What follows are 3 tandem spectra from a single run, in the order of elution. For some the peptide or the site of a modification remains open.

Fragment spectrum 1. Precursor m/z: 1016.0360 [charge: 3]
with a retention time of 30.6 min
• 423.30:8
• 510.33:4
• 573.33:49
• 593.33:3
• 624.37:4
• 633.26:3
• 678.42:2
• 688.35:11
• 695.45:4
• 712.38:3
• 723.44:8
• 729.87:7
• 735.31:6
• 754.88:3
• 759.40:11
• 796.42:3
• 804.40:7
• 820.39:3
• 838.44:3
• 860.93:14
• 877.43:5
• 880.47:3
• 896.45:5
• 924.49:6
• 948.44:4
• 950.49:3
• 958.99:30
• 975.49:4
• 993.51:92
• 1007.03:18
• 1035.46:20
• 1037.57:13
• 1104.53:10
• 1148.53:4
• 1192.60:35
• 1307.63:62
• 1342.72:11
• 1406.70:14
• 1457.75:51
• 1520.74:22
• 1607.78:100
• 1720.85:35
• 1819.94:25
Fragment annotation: none
First choice: no reliable match

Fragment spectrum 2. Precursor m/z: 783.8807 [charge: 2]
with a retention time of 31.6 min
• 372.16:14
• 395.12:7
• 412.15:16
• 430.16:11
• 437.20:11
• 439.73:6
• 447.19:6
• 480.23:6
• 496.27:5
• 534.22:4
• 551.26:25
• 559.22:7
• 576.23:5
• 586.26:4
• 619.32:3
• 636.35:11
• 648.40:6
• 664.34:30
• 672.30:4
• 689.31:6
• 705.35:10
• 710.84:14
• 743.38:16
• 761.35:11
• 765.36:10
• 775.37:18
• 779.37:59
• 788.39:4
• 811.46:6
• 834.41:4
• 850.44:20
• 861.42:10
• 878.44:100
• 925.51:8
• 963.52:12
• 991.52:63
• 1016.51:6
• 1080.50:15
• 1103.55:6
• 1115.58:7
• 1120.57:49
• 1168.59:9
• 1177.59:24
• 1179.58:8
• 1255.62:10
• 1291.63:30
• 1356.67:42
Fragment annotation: none
First choice: unidentified

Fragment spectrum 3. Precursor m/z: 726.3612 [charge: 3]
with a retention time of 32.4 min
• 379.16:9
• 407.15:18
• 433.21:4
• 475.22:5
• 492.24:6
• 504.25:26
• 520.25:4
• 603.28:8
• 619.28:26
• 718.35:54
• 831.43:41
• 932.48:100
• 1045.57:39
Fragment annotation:
b4	504.25
b5 +D	619.28
b7 +IV	831.43
b8 +T	932.48
y5-NH3	603.28
First choice: DM(ox)KLDIVTYTTM(ox)IEALC(cam)K - 45%

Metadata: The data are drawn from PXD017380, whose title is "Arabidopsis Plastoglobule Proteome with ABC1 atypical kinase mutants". This sample is of Arabidopsis thaliana origin. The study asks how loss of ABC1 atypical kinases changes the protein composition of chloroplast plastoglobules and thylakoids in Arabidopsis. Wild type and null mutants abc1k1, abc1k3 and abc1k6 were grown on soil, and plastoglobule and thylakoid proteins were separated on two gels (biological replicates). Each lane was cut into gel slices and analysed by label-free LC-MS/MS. Conditions of this sample: strain: Col-0; time: 2.5 weeks growth; medium: soil, 16 hour photoperiod. Proteins were cut into peptides with trypsin. Which instrument? Q Exactive.